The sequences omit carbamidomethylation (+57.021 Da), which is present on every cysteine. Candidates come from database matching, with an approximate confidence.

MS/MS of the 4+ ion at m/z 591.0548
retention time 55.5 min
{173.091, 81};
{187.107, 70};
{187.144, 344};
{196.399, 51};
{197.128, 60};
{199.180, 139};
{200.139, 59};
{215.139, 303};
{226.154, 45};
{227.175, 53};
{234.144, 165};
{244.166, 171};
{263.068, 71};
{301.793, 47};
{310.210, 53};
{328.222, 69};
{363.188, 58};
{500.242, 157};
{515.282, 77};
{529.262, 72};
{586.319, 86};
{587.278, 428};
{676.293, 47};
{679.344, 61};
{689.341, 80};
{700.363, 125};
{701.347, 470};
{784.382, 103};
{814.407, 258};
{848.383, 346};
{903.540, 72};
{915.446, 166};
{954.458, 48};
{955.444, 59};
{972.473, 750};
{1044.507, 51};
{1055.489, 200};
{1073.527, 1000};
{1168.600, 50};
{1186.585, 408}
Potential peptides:
  TAKDVADM(ox)LTLLTGTNLSHESK: 0.99
Theoretical neutral mass: 2360.1893 Da
Mass error: +0.3 ppm
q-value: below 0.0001
Source protein: Amidase domain-containing protein (SMACR_07005, A0A8S8ZT19)
Taxon: Sordaria macrospora
Measured neutral mass: 2360.190 Da
Residues the ladder does not order: T1-A2, K3-V5, L9-L12, S21-K22
Peak labels:
b2: 173.091
int LT-CO: 187.144
int LT-H2O: 197.128
int LL-CO: 199.180
int AK: 200.139
int LT: 215.139
int LL: 227.175
y2: 234.144
int DM(ox): 263.068
int LTL-H2O: 310.210
int LTL: 328.222
y3: 363.188
y4: 500.242
b5: 515.282
b6: 586.319
y5: 587.278
y6: 700.363
b7: 701.347
b8-CH4SO: 784.382
y7: 814.407
b8: 848.383
y8: 915.446
y9-H2O: 954.458
y9-NH3: 955.444
y9: 972.473
b10-H2O: 1044.507
y10: 1073.527
y11-H2O: 1168.600

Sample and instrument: The sample material stems from Sordaria macrospora. Sample details: strain: R19027 (wild type); genotype: wild type; genome: PRJNA391581; material: mycelium; time: 7 days; medium: BMM liquid medium; method: trypsin digestion, pH 8. Digestion of the proteins employed trypsin.